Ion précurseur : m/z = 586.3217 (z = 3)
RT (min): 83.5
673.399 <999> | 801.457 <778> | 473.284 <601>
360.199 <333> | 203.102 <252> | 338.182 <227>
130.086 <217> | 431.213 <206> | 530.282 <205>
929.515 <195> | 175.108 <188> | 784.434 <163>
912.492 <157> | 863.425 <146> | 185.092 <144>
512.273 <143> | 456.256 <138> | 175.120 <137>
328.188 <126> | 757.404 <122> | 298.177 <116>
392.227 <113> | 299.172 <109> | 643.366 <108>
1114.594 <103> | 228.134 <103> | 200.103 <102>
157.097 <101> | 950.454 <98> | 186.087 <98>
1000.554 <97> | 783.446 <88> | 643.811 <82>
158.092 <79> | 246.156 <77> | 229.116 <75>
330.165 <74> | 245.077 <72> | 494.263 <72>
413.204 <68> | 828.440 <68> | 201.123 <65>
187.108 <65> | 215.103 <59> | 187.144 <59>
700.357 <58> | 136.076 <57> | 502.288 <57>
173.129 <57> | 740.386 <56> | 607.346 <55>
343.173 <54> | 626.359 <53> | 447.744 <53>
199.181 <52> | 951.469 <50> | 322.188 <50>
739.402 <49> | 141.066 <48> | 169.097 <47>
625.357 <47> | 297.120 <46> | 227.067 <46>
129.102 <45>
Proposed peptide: TTLDVLNAQQSLLNAR 0.99
PTMs: none
Elemental formula: C74H129N23O26
Mass error: -2.6 ppm
Share of listed intensity explained: 80%
Bonds covered: 12 of 15
Neutral mass: 1755.943 Da
Order not fixed by the main ion series: L3-D4, S11-L12
Labelled peaks:
158.092  y1-NH3
173.129  int(SL-CO)
175.108  a2
175.120  y1
185.092  b2-H2O
186.087  int(NA)
187.108  int(DV-CO)
200.103  int(AQ)
201.123  int(SL)
203.102  b2
215.103  int(DV)
228.134  int(LN)
229.116  int(LD)
246.156  y2
298.177  b3-H2O
299.172  int(LNA)
328.188  int(LDV)
330.165  int(TLD)
343.173  y3-NH3
360.199  y3
392.227  y7-H2O^2
413.204  b4-H2O
431.213  b4
456.256  y4-NH3
473.284  y4
502.288  a5
512.273  b5-H2O
530.282  b5
625.357  b6-H2O
643.366  b6
673.399  y6
739.402  b7-H2O
740.386  b7-NH3
757.404  b7
783.446  y7-H2O
784.434  y7-NH3
801.457  y7
828.440  b8
912.492  y8-NH3
929.515  y8
1000.554  y9
1114.594  y10

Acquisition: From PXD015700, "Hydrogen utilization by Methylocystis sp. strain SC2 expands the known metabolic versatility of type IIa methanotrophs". Organism: Methylocystis hydrogenophila. Recorded for this sample: strain: SC2; material: cells. The protease used was trypsin. MS/MS acquired on Q Exactive.